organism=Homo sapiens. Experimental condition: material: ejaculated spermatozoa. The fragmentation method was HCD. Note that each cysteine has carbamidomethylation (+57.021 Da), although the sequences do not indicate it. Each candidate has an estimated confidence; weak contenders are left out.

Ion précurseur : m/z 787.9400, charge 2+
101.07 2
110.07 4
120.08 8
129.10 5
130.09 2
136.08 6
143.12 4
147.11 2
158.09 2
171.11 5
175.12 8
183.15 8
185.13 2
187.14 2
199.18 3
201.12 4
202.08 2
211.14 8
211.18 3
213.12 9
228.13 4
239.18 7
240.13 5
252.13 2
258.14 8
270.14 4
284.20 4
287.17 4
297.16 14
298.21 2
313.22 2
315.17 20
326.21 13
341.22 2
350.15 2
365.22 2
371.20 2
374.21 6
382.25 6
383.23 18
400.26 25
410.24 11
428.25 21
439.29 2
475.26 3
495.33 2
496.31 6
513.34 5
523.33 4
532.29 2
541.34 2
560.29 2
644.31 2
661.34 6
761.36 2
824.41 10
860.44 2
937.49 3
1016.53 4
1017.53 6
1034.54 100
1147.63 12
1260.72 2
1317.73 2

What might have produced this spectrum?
{"SGLGLIPIYWSNVR": "99%"}

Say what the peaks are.
136.08 [Imm-Y] | 143.12 [internal GL-CO] | 158.09 [y1-NH3] | 171.11 [internal GL] | 175.12 [y1] | 183.15 [internal IP-CO] | 202.08 [internal SN] | 211.14 [internal IP] | 228.13 [internal GLG] | 240.13 [b3-H2O] | 258.14 [b3] | 284.20 [internal LGL] | 287.17 [a4] | 297.16 [b4-H2O] | 315.17 [b4] | 341.22 [internal GLGL] | 350.15 [internal YW] | 371.20 [y3-NH3] | 374.21 [internal PIY] | 400.26 [a5] | 410.24 [b5-H2O] | 428.25 [b5] | 475.26 [y4] | 513.34 [a6] | 523.33 [b6-H2O] | 541.34 [b6] | 560.29 [internal PIYW] | 644.31 [y5-NH3] | 661.34 [y5] | 761.36 [internal PIYWSN] | 824.41 [y6] | 937.49 [y7] | 1016.53 [y8-H2O] | 1017.53 [y8-NH3] | 1034.54 [y8] | 1147.63 [y9] | 1260.72 [y10] | 1317.73 [y11]

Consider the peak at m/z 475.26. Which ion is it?
m/z 475.26, ion y4, the last 4 residues (SNVR), charge 1+.

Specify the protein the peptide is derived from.
Neurotrypsin (PRSS12, P56730), residues 225 to 238.